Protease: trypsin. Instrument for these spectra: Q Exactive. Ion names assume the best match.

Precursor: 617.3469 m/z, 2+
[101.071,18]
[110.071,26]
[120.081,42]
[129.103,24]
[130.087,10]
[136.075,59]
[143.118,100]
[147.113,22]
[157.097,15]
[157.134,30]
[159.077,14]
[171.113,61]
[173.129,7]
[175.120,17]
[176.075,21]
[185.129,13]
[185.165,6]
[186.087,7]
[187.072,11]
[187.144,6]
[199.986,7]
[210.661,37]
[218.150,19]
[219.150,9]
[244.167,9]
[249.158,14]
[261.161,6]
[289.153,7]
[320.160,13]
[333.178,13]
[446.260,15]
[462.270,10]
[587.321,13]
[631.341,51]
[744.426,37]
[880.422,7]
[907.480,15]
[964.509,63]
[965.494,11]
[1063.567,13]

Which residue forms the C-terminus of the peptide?
K, lysine.

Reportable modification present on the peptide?
Negative.

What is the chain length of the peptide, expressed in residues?
12 amino acid residues.

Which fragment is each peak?
y1 (147.113), y2 (218.150), y3 (333.178), y4 (446.260), y6 (631.341), y7 (744.426), y8 (907.480), y9 (964.509), b2 (171.113), y1-H2O (129.103), y1-NH3 (130.087), a2 (143.118), internal VG (157.097), internal DA-CO (159.077), internal GQ (186.087), internal DA (187.072), internal VGY (320.160), immonium Q (101.071), immonium Y (136.075)

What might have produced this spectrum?
* GIVGYIGQLDAK (firm, 99%)

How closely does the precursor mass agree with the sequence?
Theory gives m/z 617.3455; the error is then +2.2 ppm.

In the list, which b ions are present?
b2.

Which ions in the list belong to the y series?
y1, y2, y3, y4, y6, y7, y8 and y9.

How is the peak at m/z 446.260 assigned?
Ion y4 is the peak at m/z 446.260: the last 4 residues (LDAK), charge 1+.